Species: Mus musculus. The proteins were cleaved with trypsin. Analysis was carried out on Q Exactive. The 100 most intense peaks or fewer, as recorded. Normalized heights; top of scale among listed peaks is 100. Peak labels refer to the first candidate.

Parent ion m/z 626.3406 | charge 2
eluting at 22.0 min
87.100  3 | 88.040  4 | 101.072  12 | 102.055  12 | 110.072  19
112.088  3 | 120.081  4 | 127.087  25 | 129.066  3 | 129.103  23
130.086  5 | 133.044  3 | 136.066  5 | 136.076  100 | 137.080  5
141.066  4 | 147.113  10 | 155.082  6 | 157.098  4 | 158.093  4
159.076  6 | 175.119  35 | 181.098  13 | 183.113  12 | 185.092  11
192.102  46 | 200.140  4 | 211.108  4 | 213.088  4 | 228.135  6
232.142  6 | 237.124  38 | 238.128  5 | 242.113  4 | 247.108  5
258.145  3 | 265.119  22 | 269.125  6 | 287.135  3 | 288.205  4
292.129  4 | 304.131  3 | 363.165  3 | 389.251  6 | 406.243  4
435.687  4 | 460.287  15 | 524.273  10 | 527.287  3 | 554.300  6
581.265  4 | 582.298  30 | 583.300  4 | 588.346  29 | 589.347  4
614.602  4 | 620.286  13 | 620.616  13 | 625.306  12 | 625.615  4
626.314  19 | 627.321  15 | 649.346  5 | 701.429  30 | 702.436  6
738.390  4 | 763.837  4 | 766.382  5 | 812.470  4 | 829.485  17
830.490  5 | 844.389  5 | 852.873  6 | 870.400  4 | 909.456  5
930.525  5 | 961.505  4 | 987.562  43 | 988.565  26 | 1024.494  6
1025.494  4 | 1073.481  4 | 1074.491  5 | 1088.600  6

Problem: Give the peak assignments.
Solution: 101.07: immonium Q | 112.09: immonium R-NH3 | 136.08: immonium Y | 137.08: immonium Y iso1 | 141.07: internal TG-H2O | 158.09: y(1)-NH3+ | 159.08: internal TG | 175.12: y(1)+ | 237.12: a(2)+ | 238.13: a(2)+ iso1 | 247.11: b(2)-H2O+ | 265.12: b(2)+ | 269.13: internal GTQ-H2O | 287.14: internal GTQ | 288.21: y(2)+ | 304.13: b(3)-H2O+ | 389.25: y(3)+ | 406.24: y(7)-H2O++ | 460.29: y(4)+ | 588.35: y(5)+ | 589.35: y(5)+ iso1 | 701.43: y(6)+ | 702.44: y(6)+ iso1 | 812.47: y(7)-NH3+ | 829.49: y(7)+ | 830.49: y(7)+ iso1 | 930.53: y(8)+ | 987.56: y(9)+ | 988.57: y(9)+ iso1 | 1088.60: y(10)+

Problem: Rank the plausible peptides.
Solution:
* YTGTQLQATIR, almost certain

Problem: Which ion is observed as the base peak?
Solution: Identity of m/z 136.076: immonium Y - the immonium ion of tyrosine.